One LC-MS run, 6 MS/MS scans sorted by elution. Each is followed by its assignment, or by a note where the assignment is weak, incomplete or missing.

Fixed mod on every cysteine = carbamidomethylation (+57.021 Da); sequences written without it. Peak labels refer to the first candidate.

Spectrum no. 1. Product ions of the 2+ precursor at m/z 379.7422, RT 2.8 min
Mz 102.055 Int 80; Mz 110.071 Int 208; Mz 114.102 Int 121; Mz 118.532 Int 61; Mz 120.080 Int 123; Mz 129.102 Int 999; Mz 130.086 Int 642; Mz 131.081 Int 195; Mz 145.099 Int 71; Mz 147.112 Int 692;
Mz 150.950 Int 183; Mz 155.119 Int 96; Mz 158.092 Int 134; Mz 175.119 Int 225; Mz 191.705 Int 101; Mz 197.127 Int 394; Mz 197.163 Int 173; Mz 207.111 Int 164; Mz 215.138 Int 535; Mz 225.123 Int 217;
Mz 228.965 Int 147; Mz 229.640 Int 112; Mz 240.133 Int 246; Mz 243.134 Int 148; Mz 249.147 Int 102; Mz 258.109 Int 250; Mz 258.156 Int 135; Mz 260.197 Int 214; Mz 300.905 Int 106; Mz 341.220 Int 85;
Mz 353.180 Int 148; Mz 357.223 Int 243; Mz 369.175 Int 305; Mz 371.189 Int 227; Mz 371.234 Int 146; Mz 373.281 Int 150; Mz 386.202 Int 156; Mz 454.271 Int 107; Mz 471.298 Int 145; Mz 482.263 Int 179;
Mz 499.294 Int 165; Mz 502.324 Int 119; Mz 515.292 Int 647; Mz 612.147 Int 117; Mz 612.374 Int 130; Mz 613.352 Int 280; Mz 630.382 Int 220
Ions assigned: -
Putative peptide: no confident match

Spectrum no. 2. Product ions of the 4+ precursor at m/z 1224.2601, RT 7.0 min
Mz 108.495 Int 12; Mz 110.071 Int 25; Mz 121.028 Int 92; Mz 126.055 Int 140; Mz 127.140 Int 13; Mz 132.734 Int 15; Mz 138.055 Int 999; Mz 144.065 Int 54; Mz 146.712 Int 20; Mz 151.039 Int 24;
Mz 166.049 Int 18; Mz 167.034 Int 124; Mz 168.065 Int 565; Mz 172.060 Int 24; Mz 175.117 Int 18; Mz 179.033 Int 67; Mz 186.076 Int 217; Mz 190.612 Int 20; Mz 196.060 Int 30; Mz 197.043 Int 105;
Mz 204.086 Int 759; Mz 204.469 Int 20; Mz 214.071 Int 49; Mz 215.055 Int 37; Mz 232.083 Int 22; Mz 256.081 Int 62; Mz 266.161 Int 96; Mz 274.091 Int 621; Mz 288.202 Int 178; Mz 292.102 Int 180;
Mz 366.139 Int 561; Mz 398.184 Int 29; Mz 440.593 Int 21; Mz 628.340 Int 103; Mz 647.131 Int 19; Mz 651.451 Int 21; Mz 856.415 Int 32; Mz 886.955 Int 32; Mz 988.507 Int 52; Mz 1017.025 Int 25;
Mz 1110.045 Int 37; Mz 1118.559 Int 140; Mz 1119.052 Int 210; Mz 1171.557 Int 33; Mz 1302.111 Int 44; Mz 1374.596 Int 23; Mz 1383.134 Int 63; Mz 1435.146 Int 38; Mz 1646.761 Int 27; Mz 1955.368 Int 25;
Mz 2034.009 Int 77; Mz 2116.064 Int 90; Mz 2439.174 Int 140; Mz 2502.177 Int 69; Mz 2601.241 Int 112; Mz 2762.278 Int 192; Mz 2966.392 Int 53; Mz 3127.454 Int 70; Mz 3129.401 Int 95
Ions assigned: -
Putative peptide: none found

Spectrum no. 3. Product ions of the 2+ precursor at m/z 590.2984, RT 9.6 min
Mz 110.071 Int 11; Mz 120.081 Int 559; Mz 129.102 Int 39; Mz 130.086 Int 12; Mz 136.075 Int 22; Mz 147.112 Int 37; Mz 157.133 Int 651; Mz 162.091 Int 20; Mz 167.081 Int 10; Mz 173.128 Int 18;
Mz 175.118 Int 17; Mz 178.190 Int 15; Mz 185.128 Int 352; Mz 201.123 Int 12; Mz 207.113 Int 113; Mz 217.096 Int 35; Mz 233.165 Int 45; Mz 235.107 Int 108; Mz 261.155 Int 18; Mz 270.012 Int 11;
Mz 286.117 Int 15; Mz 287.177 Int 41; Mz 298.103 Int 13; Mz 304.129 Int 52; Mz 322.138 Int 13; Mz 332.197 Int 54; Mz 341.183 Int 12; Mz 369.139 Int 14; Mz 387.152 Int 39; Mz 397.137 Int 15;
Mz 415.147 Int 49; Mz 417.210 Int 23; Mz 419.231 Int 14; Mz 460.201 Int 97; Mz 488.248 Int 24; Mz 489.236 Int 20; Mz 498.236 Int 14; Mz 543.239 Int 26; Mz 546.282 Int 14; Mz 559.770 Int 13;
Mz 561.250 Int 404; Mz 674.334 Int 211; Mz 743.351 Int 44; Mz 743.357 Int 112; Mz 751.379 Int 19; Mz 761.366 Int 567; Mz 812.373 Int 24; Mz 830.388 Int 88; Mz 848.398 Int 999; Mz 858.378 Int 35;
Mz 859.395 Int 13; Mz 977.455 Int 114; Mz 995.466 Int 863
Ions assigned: -
Putative peptide: no confident match

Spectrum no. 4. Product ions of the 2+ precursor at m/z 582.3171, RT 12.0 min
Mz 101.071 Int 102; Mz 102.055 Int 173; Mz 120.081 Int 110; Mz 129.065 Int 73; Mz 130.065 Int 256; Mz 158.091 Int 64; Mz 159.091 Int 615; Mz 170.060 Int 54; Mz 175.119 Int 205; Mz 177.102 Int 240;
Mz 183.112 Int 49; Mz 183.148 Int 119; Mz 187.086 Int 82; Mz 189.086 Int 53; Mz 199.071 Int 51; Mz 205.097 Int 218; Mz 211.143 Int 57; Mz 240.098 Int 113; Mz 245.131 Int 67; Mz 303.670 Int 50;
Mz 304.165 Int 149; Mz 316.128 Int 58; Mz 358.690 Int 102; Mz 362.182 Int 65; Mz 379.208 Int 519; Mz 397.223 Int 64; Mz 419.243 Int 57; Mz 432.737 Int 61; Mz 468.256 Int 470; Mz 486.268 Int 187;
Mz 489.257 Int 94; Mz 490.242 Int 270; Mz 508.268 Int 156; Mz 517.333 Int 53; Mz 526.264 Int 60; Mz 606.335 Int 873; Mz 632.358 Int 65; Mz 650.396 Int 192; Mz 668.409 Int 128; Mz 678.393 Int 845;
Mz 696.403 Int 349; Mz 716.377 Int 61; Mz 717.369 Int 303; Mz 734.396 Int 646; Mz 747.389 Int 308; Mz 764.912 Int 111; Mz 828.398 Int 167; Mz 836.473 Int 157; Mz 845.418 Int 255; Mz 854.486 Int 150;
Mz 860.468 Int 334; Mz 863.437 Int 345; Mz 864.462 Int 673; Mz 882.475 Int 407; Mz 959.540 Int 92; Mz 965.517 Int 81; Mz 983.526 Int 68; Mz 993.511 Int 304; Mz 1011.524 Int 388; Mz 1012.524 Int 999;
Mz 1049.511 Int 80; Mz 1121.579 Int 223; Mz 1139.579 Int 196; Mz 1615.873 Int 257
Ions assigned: -
Putative peptide: not identified

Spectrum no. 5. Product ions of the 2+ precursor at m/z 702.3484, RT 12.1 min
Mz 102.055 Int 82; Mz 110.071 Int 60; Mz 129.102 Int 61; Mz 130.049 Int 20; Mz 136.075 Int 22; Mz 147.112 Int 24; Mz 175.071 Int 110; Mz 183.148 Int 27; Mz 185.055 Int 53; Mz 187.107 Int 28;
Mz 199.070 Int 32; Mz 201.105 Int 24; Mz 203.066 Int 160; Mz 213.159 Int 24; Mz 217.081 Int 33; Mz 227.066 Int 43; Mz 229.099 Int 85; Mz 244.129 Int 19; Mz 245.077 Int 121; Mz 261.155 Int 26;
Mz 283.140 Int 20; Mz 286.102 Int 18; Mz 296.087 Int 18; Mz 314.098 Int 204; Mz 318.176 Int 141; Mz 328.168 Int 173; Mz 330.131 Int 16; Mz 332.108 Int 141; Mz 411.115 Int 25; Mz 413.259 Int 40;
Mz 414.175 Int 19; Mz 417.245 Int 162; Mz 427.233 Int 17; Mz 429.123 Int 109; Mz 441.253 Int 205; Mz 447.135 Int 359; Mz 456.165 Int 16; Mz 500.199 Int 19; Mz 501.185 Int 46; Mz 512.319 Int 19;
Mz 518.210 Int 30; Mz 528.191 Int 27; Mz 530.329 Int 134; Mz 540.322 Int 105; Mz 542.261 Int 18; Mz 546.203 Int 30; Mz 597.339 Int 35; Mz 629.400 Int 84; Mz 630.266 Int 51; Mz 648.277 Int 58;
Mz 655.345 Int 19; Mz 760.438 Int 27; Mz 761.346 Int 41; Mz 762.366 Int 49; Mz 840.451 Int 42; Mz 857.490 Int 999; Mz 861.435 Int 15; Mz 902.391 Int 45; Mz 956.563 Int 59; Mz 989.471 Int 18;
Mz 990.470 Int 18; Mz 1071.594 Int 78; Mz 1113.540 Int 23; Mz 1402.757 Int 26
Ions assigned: -
Putative peptide: no peptide assigned

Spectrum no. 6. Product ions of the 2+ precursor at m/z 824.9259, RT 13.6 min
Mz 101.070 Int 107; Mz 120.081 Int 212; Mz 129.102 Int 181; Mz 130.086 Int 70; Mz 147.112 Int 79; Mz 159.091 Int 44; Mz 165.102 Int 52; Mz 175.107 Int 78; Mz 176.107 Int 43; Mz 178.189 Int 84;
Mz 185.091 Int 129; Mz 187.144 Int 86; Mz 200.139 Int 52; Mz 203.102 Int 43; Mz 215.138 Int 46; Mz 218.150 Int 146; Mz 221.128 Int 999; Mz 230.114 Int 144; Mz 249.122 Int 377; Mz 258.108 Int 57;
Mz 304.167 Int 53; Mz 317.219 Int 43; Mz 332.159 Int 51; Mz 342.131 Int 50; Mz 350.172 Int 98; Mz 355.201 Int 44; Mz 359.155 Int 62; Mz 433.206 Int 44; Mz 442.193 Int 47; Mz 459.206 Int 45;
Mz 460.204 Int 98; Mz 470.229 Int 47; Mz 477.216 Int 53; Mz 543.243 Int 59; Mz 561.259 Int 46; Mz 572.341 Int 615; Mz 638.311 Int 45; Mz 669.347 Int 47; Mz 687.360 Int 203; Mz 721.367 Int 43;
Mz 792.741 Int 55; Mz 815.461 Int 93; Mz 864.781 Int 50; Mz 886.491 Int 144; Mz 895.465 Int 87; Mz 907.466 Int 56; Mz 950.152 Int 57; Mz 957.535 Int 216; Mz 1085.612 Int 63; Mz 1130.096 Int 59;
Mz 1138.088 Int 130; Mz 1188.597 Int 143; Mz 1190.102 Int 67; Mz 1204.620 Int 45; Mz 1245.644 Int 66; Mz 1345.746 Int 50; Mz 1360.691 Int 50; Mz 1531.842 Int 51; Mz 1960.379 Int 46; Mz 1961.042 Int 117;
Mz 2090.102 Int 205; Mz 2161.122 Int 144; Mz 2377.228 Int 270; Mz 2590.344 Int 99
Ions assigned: -
Putative peptide: none found

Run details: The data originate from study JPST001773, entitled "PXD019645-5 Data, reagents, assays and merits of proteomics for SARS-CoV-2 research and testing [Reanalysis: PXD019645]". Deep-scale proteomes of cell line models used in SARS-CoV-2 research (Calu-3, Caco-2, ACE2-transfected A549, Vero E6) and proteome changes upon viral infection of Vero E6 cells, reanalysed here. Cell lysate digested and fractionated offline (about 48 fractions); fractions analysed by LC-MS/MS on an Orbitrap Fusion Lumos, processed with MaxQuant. Proteins were cut into peptides with trypsin. What were the spectra measured on? Orbitrap Fusion Lumos.